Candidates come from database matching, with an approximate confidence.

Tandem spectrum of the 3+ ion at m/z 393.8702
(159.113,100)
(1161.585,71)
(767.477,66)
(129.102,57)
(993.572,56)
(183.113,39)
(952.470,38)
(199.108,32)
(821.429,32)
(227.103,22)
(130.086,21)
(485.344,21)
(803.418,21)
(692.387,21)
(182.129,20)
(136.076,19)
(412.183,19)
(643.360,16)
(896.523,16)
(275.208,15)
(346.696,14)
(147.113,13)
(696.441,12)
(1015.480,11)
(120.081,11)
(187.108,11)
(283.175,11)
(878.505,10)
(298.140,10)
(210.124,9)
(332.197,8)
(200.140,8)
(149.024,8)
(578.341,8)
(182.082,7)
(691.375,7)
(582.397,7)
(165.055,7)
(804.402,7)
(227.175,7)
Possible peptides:
1) QVMENGRFAK [0.99]
Bond coverage: 6 of 9
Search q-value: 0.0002
Protein: Intermembrane lipid transfer protein VPS13A (VPS13A, Q96RL7)
Protein positions: 3063-3072
Taxon: Homo sapiens
Order taken from the database: Q1-V2, G6-R7, F8-A9
Peak annotations: 129.102 = y1-H2O, 183.113 = y3++, 952.470 = y8, 821.429 = y7, 130.086 = y1-NH3, 803.418 = y7-H2O, 692.387 = y6, 346.696 = y6++, 147.113 = y1, 1015.480 = b9-H2O, 120.081 = imm(F), 210.124 = b2-H2O, 200.140 = a2, 578.341 = y5, 804.402 = y7-NH3
Probable co-eluting peptide: SVPEAGGPPIKK, 3+, precursor 393.90. Ions: 187.108 = b2, 275.208 = y2, 485.344 = y4, 582.397 = y5, 696.441 = y7, 767.477 = y8, 896.523 = y9, 993.572 = y10

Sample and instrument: Material from Homo sapiens was analysed. The sample: material: primary tumor tissue (colon); clinical group: colorectal adenocarcinoma; extract: HLA class I peptides (W6/32 immunoprecipitation). Protease digestion: not performed. Spectra were acquired on Orbitrap Ascend.